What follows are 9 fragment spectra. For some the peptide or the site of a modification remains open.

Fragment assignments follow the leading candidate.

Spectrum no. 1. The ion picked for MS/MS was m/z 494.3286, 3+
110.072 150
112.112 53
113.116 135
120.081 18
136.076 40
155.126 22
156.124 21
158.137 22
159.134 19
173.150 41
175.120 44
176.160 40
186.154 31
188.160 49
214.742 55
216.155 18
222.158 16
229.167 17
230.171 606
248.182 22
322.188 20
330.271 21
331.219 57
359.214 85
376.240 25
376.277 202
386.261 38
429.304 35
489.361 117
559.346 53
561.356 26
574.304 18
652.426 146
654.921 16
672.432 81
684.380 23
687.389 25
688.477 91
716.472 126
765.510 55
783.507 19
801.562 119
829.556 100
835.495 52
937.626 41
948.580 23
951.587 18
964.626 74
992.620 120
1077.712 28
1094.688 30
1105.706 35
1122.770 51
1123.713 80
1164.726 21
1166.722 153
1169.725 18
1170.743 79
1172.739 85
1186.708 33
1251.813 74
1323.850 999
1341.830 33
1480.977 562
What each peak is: nothing assigned
Candidate: unassigned

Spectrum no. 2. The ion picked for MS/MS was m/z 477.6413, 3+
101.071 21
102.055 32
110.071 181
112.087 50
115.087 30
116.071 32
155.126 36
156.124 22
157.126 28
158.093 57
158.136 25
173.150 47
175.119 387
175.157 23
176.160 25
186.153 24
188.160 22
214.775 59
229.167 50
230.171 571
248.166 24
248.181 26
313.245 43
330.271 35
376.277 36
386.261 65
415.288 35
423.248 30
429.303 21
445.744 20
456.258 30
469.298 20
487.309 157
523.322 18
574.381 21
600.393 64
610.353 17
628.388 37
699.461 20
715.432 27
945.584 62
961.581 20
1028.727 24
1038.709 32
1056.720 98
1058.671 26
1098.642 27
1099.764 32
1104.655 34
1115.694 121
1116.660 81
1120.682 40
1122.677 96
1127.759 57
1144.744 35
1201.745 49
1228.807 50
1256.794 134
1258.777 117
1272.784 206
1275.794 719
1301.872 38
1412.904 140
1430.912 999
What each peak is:
175.119,y1
1301.872,y7
487.309,b2
600.393,b3
699.461,b4
1056.720,b5
1127.759,b6
1256.794,b7
158.093,y1-NH3
715.432,y4-NH3
469.298,b2-H2O
1038.709,b5-H2O
102.055,a1
1028.727,a5
1099.764,a6
1228.807,a7
1430.912,p
112.087,immonium R-NH3
230.171,intact tag
Candidate: EK[TMT6plex]LVK[TMT6plex]AER
Certainty: confident
PTMs: a TMT 6/10/11-plex tag on K2 and a TMT 6/10/11-plex tag on K5
Bonds covered: 7 of 7
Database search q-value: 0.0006

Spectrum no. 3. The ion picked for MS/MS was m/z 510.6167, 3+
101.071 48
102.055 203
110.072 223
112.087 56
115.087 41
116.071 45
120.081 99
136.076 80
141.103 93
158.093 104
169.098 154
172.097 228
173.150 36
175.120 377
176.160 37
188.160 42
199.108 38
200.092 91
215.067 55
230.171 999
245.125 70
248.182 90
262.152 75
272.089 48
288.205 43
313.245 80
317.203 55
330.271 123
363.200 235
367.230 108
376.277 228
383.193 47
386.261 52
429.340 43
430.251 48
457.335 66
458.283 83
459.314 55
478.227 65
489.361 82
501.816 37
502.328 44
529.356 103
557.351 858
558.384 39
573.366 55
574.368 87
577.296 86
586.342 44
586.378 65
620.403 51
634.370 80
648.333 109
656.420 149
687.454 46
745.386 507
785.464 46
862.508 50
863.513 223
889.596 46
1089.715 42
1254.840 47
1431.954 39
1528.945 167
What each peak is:
175.120,y1
262.152,y2
363.200,y3
478.227,y4
577.296,y5
648.333,y6
745.386,y7
557.351,b2
656.420,b3
785.464,b4
158.093,y1-NH3
245.125,y2-NH3
529.356,a2
383.193,internal-PAVD
102.055,immonium E
112.087,immonium R-NH3
230.171,intact tag
Candidate: [TMT6plex]-VK[Succinyl]VEPAVDTSR
Certainty: fairly confident
PTMs: a TMT 6/10/11-plex tag on the N-terminus and succinylation on K2
Bonds covered: 9 of 10
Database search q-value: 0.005

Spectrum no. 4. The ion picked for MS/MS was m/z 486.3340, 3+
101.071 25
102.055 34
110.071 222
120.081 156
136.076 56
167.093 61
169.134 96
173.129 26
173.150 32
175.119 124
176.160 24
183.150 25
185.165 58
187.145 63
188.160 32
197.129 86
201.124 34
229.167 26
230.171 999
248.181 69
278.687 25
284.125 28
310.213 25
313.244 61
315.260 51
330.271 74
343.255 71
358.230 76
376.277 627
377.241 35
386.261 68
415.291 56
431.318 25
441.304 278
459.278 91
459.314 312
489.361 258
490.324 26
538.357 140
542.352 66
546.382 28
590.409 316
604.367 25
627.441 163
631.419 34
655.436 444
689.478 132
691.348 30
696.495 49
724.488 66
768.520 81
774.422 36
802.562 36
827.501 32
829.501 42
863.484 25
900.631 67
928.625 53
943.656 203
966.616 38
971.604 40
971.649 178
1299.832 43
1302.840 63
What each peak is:
376.277,y1
489.361,y2
590.409,y3
689.478,y4
802.562,y5
459.314,b2
278.687,b3(2+)
655.436,b4
768.520,b5
441.304,b2-H2O
538.357,b3-H2O
330.271,a1
431.318,a2
627.441,a4
169.134,internal-PV-CO
173.129,internal-VT-CO
197.129,internal-PV
201.124,internal-VT
310.213,internal-PVI
230.171,intact tag
Candidate: K[TMT6plex]TPVIVTLK[TMT6plex]
Certainty: fairly confident
PTMs: a TMT 6/10/11-plex tag on K1 and a TMT 6/10/11-plex tag on K9
Bonds covered: 7 of 8
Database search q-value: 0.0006

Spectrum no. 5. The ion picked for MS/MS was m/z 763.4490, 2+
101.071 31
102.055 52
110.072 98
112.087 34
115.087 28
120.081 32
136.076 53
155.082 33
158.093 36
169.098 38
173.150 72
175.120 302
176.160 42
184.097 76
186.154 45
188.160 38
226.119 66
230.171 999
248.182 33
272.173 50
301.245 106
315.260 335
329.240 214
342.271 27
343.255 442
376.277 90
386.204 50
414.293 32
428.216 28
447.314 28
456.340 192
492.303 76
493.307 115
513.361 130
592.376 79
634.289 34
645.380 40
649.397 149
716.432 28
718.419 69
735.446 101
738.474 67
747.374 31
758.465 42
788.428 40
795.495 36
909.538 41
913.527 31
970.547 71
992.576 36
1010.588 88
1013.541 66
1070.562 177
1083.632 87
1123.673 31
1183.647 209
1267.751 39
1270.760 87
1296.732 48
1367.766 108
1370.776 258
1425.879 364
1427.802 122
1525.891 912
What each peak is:
175.120,y1
788.428,y6
1013.541,y8
1070.562,y9
1183.647,y10
343.255,b1
456.340,b2
513.361,b3
738.474,b5
795.495,b6
909.538,b7
1010.588,b8
1123.673,b9
158.093,y1-NH3
386.204,y2-NH3
992.576,b8-H2O
315.260,a1
1525.891,p
101.071,immonium Q
112.087,immonium R-NH3
230.171,intact tag
Candidate: [TMT6plex]-ILGPQGNTIK[Succinyl]R
Certainty: fairly confident
PTMs: a TMT 6/10/11-plex tag on the N-terminus and succinylation on K10
Bonds covered: 9 of 10
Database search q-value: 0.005

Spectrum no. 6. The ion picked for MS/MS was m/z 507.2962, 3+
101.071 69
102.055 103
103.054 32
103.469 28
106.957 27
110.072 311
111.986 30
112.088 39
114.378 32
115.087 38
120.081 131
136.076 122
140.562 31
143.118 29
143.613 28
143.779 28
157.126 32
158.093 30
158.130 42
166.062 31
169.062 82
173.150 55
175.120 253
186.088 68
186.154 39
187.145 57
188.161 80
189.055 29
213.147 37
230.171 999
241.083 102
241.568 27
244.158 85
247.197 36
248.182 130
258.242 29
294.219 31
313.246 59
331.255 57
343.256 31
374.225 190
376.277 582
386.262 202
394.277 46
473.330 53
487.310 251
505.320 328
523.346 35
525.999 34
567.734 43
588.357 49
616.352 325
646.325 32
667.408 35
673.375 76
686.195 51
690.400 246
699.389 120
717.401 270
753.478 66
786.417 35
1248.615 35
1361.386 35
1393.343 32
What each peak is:
376.277,y1
374.225,y4(2+)
343.256,b1
487.310,b3
616.352,b4
673.375,b5
588.357,a4
102.055,immonium E
230.171,intact tag
Candidate: [TMT6plex]-LGSEGVEEIK[TMT6plex] via the M+1 peak
Certainty: fairly confident
PTMs: a TMT 6/10/11-plex tag on the N-terminus and a TMT 6/10/11-plex tag on K10
Bonds covered: 6 of 9

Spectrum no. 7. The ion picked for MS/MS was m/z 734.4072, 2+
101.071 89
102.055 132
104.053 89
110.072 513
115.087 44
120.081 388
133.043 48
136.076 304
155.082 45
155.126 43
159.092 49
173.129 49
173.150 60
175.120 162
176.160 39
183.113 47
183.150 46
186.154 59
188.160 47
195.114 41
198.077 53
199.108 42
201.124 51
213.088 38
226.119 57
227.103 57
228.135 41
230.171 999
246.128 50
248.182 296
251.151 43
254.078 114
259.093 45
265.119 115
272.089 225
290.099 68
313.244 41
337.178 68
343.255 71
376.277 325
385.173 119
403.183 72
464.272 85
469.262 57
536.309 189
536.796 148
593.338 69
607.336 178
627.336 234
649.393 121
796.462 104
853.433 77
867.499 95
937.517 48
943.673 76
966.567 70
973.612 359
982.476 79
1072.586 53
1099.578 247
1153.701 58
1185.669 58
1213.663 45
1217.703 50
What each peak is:
376.277,y1
536.309,y2
649.393,y3
796.462,y4
867.499,y5
966.567,y6
290.099,b3
403.183,b4
272.089,b3-H2O
385.173,b4-H2O
120.081,immonium F
133.043,immonium C(cam)
230.171,intact tag
Candidate: DSSLVVAFIC[Carbamidomethyl]K[TMT6plex]
Certainty: confident
PTMs: carbamidomethylation on C10 and a TMT 6/10/11-plex tag on K11
Bonds covered: 8 of 10
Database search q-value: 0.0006

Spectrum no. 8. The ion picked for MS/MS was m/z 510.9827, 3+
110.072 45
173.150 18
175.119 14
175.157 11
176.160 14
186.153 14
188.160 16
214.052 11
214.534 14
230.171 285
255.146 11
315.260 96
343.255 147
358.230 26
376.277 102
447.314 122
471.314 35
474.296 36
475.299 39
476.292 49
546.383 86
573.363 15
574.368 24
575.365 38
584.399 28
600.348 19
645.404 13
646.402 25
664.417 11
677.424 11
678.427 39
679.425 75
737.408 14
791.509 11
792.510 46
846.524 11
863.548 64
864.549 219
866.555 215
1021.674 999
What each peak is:
175.119,y1
600.348,y5
737.408,y6
358.230,b1
471.314,b2
584.399,b3
255.146,y2-NH3
110.072,immonium H
230.171,intact tag
Candidate: [TMT6plex]-QILPLHSQIPR
Certainty: fairly confident
PTMs: a TMT 6/10/11-plex tag on the N-terminus
Bonds covered: 6 of 10
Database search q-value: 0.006

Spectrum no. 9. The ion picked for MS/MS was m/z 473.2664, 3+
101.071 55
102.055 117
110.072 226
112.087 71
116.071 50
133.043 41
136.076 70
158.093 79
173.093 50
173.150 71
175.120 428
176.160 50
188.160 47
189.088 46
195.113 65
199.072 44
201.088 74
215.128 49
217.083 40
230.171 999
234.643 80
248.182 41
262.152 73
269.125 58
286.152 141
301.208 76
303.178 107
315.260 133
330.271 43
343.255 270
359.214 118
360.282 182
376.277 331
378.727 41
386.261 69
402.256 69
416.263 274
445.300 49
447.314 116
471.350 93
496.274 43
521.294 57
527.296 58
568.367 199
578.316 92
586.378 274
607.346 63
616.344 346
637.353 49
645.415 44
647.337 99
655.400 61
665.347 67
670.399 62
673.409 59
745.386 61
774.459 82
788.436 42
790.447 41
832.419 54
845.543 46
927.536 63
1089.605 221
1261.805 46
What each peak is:
175.120,y1
303.178,y2
416.263,y3
616.344,y5
745.386,y6
832.419,y7
471.350,b2
586.378,b3
673.409,b4
158.093,y1-NH3
286.152,y2-NH3
527.296,y4-H2O
568.367,b3-H2O
655.400,b4-H2O
645.415,a4
101.071,immonium Q
102.055,immonium E
112.087,immonium R-NH3
230.171,intact tag
Candidate: LK[TMT6plex]DSEAELQR
Certainty: confident
PTMs: a TMT 6/10/11-plex tag on K2
Bonds covered: 7 of 9
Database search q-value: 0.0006

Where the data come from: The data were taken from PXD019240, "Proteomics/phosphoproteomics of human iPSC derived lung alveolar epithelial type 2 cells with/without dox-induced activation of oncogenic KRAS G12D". This one is from Homo sapiens. Peptides were generated by digestion with trypsin. These spectra were measured on Q Exactive HF-X. The software merged each recognised isotope cluster into one peak at charge 1.